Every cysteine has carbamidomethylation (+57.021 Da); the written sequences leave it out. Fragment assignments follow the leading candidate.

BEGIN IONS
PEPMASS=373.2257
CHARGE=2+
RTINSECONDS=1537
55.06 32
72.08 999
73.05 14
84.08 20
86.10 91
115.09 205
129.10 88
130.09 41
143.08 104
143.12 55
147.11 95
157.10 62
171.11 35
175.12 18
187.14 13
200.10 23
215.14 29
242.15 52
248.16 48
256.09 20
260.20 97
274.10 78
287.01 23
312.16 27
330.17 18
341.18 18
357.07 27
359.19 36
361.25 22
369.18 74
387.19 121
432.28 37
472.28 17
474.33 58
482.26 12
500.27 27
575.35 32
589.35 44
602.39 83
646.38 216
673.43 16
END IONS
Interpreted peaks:
m/z 147.11: y1+ +K
m/z 260.20: y2+ +I
m/z 474.33: y4+ +TL
m/z 589.35: y5+ +D
m/z 646.38: y6+ +G
m/z 157.10: b2+ +VG
m/z 130.09: y1-NH3+
m/z 129.10: a2+
m/z 187.14: int. TL-CO
m/z 215.14: int. TL
m/z 256.09: int. GDT-H2O
m/z 274.10: int. GDT
m/z 312.16: int. DTL-H2O
m/z 330.17: int. DTL
m/z 387.19: int. GDTL
m/z 72.08: Imm-V
m/z 84.08: Imm-K-NH3
m/z 86.10: Imm-L/I
Match: VGDTLIK
Chance of being right: 99%
Runners-up: n/a
Elemental formula: C33H60N8O11 | Calculated mass: 744.4382 Da | Explained intensity: 68% | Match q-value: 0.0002 | Organism: Frankia alni | Observed mass: 744.437 Da | Order taken from the database: T4-L5

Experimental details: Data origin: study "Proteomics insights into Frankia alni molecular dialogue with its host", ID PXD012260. The sample was taken from Frankia alni ACN14a. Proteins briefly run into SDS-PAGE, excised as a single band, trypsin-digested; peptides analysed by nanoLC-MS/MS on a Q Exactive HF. The protease used was trypsin.